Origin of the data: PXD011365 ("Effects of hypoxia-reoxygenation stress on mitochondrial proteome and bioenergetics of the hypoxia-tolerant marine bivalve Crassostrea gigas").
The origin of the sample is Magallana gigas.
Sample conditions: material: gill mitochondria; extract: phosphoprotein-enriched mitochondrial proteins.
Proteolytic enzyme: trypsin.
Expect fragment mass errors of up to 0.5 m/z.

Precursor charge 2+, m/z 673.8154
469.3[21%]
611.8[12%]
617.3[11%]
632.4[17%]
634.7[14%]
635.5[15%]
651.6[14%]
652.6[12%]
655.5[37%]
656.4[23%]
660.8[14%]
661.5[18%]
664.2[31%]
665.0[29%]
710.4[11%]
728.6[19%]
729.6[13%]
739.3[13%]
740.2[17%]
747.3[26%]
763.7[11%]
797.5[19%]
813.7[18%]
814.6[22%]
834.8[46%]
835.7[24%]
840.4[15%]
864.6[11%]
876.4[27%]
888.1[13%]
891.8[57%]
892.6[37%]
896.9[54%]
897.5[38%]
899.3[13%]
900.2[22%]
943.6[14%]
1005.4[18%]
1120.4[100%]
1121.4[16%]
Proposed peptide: LLDEEDYFFR (very strong)
Elemental formula: C63H87N13O20; Explained intensity: 25%; Cleavages seen: 7 of 9; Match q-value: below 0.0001; Observed mass: 1345.616 Da; Stretches of unproven order: F8-R10
Peak assignments: 469.3: y3, 617.3: y9^2, 632.4: y4, 747.3: y5, 876.4: y6, 1005.4: y7, 1120.4: y8, 1121.4: y8 13C